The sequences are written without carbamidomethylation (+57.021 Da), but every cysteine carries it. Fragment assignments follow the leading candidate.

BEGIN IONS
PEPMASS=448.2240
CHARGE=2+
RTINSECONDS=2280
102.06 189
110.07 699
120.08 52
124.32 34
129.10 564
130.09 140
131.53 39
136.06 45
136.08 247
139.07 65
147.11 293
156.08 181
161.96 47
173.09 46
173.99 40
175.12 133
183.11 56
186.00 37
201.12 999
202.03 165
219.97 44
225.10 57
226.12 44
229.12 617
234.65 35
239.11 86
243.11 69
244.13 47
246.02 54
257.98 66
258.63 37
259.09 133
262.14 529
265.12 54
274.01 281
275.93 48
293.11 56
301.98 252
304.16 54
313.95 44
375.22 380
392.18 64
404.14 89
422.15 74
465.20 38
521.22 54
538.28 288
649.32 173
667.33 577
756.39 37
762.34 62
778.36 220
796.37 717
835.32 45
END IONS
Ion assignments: 147.11 y(1) +K; 262.14 y(2) +D; 375.22 y(3) +L; 538.28 y(4) +Y; 667.33 y(5) +E; 796.37 y(6) +E; 229.12 b(2) +VE; 521.22 b(4) +EY; 129.10 y(1)-H2O; 130.09 y(1)-NH3; 244.13 y(2)-H2O; 649.32 y(5)-H2O; 778.36 y(6)-H2O; 201.12 a(2); 259.09 EE internal; 265.12 EY-CO internal; 293.11 EY internal; 392.18 YLD internal; 404.14 EEY-H2O internal; 422.15 EEY internal; 102.06 E immonium; 136.08 Y immonium
Putative peptide: VEEYLDK
Estimated confidence: 0.99
Modified residues: none | Chemical formula: C40H62N8O15 | Monoisotopic mass: 894.4335 Da | Intensity explained: 69% | Bond coverage: 6 of 6 | Residues whose order the peaks leave open: none

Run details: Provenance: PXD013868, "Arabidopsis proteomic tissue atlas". Species of origin: Arabidopsis thaliana. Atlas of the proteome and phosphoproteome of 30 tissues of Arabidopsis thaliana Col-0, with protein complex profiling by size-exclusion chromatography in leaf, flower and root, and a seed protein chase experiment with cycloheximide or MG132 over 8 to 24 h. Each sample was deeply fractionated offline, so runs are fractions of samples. Sample details: strain: Columbia-0; genotype: wild type. Digest: trypsin. Fragmentation: HCD; instrument: Q Exactive HF.